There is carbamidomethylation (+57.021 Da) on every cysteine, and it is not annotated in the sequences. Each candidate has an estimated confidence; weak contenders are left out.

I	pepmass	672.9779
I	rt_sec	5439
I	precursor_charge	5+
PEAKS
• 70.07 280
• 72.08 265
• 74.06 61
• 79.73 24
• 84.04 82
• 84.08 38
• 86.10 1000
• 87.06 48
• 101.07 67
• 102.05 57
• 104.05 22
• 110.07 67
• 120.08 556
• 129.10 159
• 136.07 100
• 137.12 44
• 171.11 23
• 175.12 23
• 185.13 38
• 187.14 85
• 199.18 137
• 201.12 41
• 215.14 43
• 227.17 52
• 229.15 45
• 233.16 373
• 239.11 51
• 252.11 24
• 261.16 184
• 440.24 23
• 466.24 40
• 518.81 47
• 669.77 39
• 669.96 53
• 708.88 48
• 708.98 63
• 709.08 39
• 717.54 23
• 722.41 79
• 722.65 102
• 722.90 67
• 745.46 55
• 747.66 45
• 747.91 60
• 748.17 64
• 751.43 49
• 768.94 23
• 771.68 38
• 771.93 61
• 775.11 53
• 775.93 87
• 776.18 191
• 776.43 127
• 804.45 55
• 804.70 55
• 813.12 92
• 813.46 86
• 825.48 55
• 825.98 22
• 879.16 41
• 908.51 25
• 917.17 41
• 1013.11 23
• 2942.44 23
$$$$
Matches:
#1 FLITHNPTNATLNKFIEELKKYGVTTIVR (90%)
PTMs: none
Calculated mass: 3359.8605 Da
Protein's organism: Homo sapiens
Neutral mass: 3359.853 Da
Residues the ladder does not order: F1-L2, I3-H5, P7-T8, T11-K20, G23-V28
Explained peaks: 86.10 (immonium L/I), 120.08 (immonium F), 233.16 (a2), 70.07 (immonium P), 72.08 (immonium V), 261.16 (b2), 199.18 (int(LI-CO)), 136.07 (immonium Y), 813.12 (y21^3), 187.14 (int(IT-CO)), 84.04 (immonium E-H2O), 110.07 (immonium H), 74.06 (immonium T), 102.05 (immonium E), 745.46 (y7), 775.11 (y20^3), 227.17 (int(LI)), 239.11 (int(TH)), 751.43 (y19^3), 87.06 (immonium N), 518.81 (y9^2), 215.14 (int(IT)), 917.17 (y24^3), 879.16 (y23^3), 201.12 (int(VT)), 466.24 (int(ITHN)), 84.08 (immonium K-NH3), 908.51 (y8), 252.11 (int(HN)), 175.12 (y1)

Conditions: The sample was obtained from Homo sapiens. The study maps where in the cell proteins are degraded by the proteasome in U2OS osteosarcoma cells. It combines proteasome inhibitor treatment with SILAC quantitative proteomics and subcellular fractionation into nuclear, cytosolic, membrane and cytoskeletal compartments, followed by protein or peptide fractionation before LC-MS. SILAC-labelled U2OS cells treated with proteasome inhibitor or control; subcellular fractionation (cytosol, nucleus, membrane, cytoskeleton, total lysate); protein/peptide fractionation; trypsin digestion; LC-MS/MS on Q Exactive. The protease used was trypsin. The experiment used HCD for fragmentation.